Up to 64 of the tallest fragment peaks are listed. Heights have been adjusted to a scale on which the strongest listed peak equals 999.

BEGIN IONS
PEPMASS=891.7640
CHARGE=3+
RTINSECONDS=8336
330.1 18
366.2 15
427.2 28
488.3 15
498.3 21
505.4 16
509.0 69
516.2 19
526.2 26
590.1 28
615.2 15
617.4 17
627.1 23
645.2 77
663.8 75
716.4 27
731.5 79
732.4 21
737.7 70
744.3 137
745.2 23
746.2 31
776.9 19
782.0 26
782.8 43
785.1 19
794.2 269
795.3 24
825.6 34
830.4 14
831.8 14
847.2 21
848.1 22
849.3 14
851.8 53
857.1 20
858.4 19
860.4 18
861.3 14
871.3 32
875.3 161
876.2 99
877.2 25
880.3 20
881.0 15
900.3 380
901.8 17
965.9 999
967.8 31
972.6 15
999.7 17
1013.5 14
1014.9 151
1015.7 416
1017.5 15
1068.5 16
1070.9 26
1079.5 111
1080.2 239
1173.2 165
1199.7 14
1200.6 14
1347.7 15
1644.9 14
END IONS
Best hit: AEEWEVMPDLFFYREPEEK(+229.16) (confidence 0.99)
PTMs: a TMT 6/10/11-plex tag on K19; Mass error: +1.1 ppm; Explained intensity: 64%; Protein's organism: Paratrimastix pyriformis; Observed mass: 2672.270 Da; Order taken from the database: A1-W4, F12-Y13, R14-E15, P16-K19
Peak annotations:
y4 731.5
y6++ 509.0
y8++ 663.8
y9++ 737.7
y10++ 794.2
y11++ 851.8
y12++ 900.3
y13++ 965.9
y14++ 1014.9
y15++ 1079.5
b5 645.2
b6 744.3
b7 875.3
b10 1200.6
b4-H2O 498.3
b5-H2O 627.1
a6 716.4
a7 847.2
y4 M+1 732.4
b6 M+1 745.2
b7 M+1 876.2

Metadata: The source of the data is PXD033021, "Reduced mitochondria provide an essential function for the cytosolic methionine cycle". Source species: Paratrimastix pyriformis. Sample conditions: material: cells; tmt channels: differential centrifugation subcellular fractions (LOPIT). Protease used: trypsin. Acquisition: CID on Orbitrap Fusion. Fragments were measured at unit resolution, so match them within 0.5 m/z.